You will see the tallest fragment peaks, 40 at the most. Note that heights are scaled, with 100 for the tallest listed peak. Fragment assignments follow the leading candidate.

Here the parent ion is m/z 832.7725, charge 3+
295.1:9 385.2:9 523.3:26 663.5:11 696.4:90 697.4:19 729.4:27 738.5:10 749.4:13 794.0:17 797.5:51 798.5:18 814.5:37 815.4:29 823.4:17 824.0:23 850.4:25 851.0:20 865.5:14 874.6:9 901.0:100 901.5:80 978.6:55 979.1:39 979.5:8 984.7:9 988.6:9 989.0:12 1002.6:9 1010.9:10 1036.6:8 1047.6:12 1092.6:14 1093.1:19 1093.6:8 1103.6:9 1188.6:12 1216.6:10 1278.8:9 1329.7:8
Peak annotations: {"295.1": "b2", "385.2": "y3", "523.3": "b4", "696.4": "y6", "697.4": "y6 iso1", "729.4": "b13++", "749.4": "b6", "794.0": "b14++", "797.5": "y7", "798.5": "y7 iso1", "850.4": "b15++", "865.5": "y16-H2O++", "874.6": "y16++", "901.0": "b16++", "978.6": "y18-H2O++", "1047.6": "b19-H2O++", "1092.6": "y10-H2O or y20-H2O++", "1188.6": "a10", "1216.6": "b10", "1329.7": "b11"}
Shortlist:
  FFLDPEPQLELGAELTPVDPLR - probable, 90%
Molecular formula: C116H178N26O35
Calculated mass: 2495.2948 Da
Bonds covered: 10 of 21
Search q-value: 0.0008
Precursor neutral mass: 2495.296 Da
Order not shown by the fragments: L3-D4, P5-E6, P7-E10, G12-A13, P17-D19, P20-R22

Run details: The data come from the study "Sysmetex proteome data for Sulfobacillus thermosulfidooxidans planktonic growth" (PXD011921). Part of a biomining project studying planktonic and biofilm cells of acidophilic bacteria during bioleaching of chalcopyrite, with single and mixed species cultures and different inoculation orders. This dataset covers the proteome of planktonic Sulfobacillus thermosulfidooxidans cells. The enzyme used for digestion was trypsin. The measurements were made on LTQ Orbitrap Elite. Low-resolution MS/MS; allow 0.5 m/z on fragment masses.